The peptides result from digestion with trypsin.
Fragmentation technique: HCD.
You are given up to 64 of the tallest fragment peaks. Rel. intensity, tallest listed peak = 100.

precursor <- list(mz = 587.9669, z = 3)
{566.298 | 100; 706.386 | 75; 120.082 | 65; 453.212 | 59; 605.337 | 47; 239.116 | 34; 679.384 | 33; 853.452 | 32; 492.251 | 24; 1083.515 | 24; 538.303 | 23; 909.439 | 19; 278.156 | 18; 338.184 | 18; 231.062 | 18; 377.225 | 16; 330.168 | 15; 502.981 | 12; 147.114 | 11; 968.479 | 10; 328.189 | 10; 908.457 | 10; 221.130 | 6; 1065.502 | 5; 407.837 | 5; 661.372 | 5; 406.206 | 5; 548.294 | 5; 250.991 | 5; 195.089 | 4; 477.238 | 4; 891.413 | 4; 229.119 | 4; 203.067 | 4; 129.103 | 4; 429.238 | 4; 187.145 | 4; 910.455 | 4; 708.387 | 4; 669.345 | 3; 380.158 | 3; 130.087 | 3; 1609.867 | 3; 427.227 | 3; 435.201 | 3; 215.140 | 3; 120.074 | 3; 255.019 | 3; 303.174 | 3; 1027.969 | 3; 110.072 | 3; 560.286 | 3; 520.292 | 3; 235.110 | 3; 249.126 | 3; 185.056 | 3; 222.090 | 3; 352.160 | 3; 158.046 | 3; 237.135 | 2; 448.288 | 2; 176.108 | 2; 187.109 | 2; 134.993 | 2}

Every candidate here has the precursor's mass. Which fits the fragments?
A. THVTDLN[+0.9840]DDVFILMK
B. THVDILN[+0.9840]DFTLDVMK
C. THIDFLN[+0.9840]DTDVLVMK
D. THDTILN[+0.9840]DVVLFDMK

The answer is B. How many b and y ions match? 4 for A, 17 for B, 4 for C and 3 for D.

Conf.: 99%
Peak labels:
- 110.072: imm H
- 120.082: imm F
- 129.103: y1-H2O
- 130.087: y1-NH3
- 147.114: y1
- 187.145: int. TL-CO
- 203.067: int. N[+0.9840]D-CO
- 215.140: int. TL
- 221.130: int. FT-CO
- 229.119: int. DI
- 231.062: int. N[+0.9840]D
- 237.135: int. HV
- 239.116: b2
- 249.126: int. FT
- 278.156: y2
- 303.174: y5++
- 328.189: int. VDI
- 330.168: int. TLD
- 338.184: b3
- 377.225: y3
- 427.227: y7++
- 429.238: int. TLDV
- 435.201: b4-H2O
- 453.212: b4
- 477.238: int. DFTL
- 492.251: y4
- 538.303: a5
- 548.294: b5-H2O
- 566.298: b5
- 605.337: y5
- 661.372: b6-H2O
- 679.384: b6
- 706.386: y6
- 853.452: y7
- 909.439: b8
- 968.479: y8
- 1065.502: y9-H2O
- 1083.515: y9